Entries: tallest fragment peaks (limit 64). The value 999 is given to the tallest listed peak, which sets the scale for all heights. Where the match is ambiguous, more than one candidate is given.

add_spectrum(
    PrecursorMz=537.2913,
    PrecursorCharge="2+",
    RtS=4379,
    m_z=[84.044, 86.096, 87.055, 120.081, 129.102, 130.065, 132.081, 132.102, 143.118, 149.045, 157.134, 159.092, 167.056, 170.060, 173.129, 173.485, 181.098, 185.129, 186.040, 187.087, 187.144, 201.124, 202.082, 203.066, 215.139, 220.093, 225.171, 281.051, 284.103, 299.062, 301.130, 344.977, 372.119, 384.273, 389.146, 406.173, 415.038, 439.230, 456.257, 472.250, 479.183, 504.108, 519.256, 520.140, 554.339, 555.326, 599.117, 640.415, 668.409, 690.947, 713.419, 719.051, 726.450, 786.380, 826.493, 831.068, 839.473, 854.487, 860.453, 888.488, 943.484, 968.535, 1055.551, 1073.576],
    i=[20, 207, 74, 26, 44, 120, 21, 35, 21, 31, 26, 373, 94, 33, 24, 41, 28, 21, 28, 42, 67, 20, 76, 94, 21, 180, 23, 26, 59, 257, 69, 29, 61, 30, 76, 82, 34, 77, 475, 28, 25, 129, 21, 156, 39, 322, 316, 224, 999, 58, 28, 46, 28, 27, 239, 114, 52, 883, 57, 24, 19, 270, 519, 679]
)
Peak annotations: 220.093 (y2); 406.173 (y3); 519.256 (y4); 456.257 (b4); 555.326 (b5); 668.409 (b6); 854.487 (b7); 968.535 (b8); 202.082 (y2-H2O); 203.066 (y2-NH3); 389.146 (y3-NH3); 786.380 (y7-H2O); 439.230 (b4-NH3); 640.415 (a6); 826.493 (a7); 1073.576 (p); 157.134 (int. LA-CO); 185.129 (int. LA); 301.130 (int. WN); 86.096 (L/I immonium); 87.055 (N immonium); 159.092 (W immonium)
Leading candidate: RLADVLWNS, probability 0.99
PTMs: none | Elemental formula: C48H76N14O14 | Theoretical neutral mass: 1072.5665 Da | Mass error: +1.4 ppm | Protein: NEDD8-activating enzyme E1 regulatory subunit (NAE1, Q13564) | Residues: 138-146 | Organism: Homo sapiens

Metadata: Taxon: Homo sapiens. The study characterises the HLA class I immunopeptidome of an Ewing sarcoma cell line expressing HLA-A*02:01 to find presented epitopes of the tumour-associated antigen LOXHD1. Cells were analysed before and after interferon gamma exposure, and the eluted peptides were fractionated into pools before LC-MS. Experimental condition: run type: fraction series; strain: SK-N-MC expressing HLA-A*02:01; material: cells; health: Ewing sarcoma; treatment: untreated; extract: HLA class I peptides (bb7.2 immunoprecipitation); fraction: 3. Protease treatment was omitted before the peptides were measured. Instrument used: Orbitrap Fusion.